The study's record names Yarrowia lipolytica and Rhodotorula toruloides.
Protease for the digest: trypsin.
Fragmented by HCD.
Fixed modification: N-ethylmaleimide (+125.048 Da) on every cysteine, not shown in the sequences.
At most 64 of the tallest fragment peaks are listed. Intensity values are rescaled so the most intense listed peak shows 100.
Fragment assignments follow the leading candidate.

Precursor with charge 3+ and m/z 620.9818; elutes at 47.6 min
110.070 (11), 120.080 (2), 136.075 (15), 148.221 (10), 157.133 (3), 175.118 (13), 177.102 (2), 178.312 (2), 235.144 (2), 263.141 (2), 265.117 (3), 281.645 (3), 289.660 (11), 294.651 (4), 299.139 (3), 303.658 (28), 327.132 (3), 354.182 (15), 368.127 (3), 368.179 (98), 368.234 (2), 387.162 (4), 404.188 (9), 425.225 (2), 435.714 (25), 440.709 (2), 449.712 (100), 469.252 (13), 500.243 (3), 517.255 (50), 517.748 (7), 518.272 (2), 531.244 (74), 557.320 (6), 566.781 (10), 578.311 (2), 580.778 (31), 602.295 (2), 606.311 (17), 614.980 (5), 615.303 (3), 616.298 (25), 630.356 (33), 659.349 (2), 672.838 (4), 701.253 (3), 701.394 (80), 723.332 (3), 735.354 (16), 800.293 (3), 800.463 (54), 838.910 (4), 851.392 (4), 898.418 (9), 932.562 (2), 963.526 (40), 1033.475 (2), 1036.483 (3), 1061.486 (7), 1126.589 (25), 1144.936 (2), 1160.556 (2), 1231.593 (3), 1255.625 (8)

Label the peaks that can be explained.
175.118 is y1, 404.188 is y3, 630.356 is y5, 701.394 is y6, 800.463 is y7, 963.526 is y8, 1126.589 is y9, 1255.625 is y10, 469.252 is b4, 606.311 is b5, 303.658 is b5 2+, 735.354 is b6, 368.179 is b6 2+, 898.418 is b7, 449.712 is b7 2+, 1061.486 is b8, 531.244 is b8 2+, 1160.556 is b9, 580.778 is b9 2+, 1231.593 is b10, 616.298 is b10 2+, 672.838 is b11 2+, 387.162 is y3-NH3, 500.243 is y4-NH3, 294.651 is b5-H2O 2+, 440.709 is b7-H2O 2+, 614.980 is p-H2O 3+, 615.303 is p-NH3 3+, 235.144 is int(YV-CO), 263.141 is int(YV), 299.139 is int(YY-CO), 327.132 is int(YY), 110.070 is immonium H, 136.075 is immonium Y

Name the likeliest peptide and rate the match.
RNPTHEYYVAILNDR [99%]

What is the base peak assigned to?
The peak at m/z 449.712 is assigned to b7 2+, which represents the first 7 residues (RNPTHEY), charge 2+.

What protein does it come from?
Succinate--CoA ligase [ADP-forming] subunit beta, mitochondrial (RHTO0S_02e07954g, A0A061AH13, Rhodotorula toruloides), residues 136 to 150 (other genes whose proteins hold it: 2).

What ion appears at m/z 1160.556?
The peak at m/z 1160.556 belongs to b9, i.e. the first 9 residues (RNPTHEYYV), charge 1+.

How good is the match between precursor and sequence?
The deviation from the calculated m/z of 620.9832 is -2.3 ppm.